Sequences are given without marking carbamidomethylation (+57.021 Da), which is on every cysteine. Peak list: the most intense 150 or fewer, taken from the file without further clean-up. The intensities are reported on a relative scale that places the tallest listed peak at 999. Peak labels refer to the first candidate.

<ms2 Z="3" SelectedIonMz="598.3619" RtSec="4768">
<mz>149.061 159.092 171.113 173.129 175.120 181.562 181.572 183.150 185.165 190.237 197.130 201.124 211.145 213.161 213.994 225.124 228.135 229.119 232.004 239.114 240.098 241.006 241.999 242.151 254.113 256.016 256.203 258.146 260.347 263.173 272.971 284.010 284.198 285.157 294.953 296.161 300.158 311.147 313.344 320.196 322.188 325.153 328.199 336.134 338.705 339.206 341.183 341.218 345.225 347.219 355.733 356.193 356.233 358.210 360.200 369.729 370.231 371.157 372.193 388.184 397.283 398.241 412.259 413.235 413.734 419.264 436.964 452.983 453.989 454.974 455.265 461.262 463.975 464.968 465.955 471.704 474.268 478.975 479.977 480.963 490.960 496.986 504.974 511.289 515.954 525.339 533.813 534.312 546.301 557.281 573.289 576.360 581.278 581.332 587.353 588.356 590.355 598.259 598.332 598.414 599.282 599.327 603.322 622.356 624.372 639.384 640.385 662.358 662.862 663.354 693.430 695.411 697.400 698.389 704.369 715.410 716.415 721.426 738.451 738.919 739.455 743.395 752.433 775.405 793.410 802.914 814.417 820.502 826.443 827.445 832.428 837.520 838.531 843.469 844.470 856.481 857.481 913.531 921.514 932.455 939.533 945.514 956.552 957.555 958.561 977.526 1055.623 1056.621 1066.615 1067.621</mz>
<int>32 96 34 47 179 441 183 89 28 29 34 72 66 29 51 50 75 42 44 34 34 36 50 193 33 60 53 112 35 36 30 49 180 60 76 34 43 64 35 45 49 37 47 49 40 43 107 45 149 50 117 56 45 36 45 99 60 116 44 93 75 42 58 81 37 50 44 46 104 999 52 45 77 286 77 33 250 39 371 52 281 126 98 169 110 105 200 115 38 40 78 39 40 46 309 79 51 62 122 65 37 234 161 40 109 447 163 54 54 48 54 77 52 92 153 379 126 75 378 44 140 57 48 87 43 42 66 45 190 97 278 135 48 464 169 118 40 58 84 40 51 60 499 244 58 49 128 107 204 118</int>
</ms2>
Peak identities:
ion	m/z
y1 +R	175.12
y2 +K[Acetyl]	345.23
y3 +E	474.27
y4 +L	587.35
y5 +Q	715.41
y5²⁺	358.21
y6 +Q	843.47
y7 +L	956.55
y8 +V	1055.62
b2 +LK[Acetyl]	284.20
b3 +L	397.28
b4 +Q	525.34
b4²⁺	263.17
b5 +N	639.38
b5²⁺	320.20
b6 +V	738.45
b6²⁺	369.73
b7 +V	837.52
b7²⁺	419.26
y2-NH3	328.20
y5-H2O	697.40
y5-NH3	698.39
y6-NH3	826.44
y6-H2O²⁺	413.24
y7-NH3	939.53
b5-NH3	622.36
b6-NH3	721.43
b7-NH3	820.50
a2	256.20
internal VLQ	341.22
internal LQN	356.19
internal K[Acetyl]LQ	412.26
internal LQNV	455.27
b6²⁺ M+1	370.23
y6-H2O²⁺ M+1	413.73
y4 M+1	588.36
b5 M+1	640.39
y5 M+1	716.42
b6 M+1	739.46
y6-NH3 M+1	827.45
b7 M+1	838.53
y6 M+1	844.47
y7 M+1	957.56
y7 M+2	958.56
y8 M+1	1056.62
Peptide candidates:
- LK[Acetyl]LQNVVLQQLEK[Acetyl]R (80%)

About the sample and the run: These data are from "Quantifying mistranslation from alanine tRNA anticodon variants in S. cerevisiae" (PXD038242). The biological source of the sample is Saccharomyces cerevisiae. Conditions of this sample: material: cells; medium: medium lacking leucine and uracil. The proteins had been digested by trypsin. Measured on Orbitrap Eclipse (HCD).